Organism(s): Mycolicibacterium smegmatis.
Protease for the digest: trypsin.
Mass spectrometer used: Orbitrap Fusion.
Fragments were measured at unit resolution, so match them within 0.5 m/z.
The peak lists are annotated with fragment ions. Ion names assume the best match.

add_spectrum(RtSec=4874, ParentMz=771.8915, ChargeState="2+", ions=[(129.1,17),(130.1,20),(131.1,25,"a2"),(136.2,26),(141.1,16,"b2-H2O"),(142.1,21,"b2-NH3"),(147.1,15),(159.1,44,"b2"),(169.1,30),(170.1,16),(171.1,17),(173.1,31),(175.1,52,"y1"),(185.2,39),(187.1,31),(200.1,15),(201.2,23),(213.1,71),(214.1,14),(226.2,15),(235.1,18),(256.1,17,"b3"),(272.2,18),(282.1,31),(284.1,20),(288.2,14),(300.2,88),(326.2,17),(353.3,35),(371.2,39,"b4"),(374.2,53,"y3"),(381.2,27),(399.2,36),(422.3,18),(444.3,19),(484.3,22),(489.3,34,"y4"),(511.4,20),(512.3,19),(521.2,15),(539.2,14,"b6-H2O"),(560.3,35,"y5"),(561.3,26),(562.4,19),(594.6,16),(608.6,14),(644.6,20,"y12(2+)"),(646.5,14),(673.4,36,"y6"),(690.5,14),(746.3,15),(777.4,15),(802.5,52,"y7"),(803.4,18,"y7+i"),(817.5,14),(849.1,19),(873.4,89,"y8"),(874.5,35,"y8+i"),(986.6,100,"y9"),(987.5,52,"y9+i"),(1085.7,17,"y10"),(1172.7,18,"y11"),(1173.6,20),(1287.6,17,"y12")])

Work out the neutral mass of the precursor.
Applying (m/z − 1.00728) × 2 yields 1541.768 Da.

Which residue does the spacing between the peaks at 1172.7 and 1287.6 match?
The match is aspartate (D): gap 114.9, residue mass 115.0.

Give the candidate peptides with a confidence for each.
SAPDSVLAELADAQR (very strong)

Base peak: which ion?
m/z 986.6 = y9; the last 9 residues (LAELADAQR), charge 1+.

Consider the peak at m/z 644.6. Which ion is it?
The annotation at m/z 644.6 is y12(2+), which stands for the last 12 residues (DSVLAELADAQR), charge 2+.

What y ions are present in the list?
y1, y3, y4, y5, y6, y7, y8, y9, y10, y11 and y12.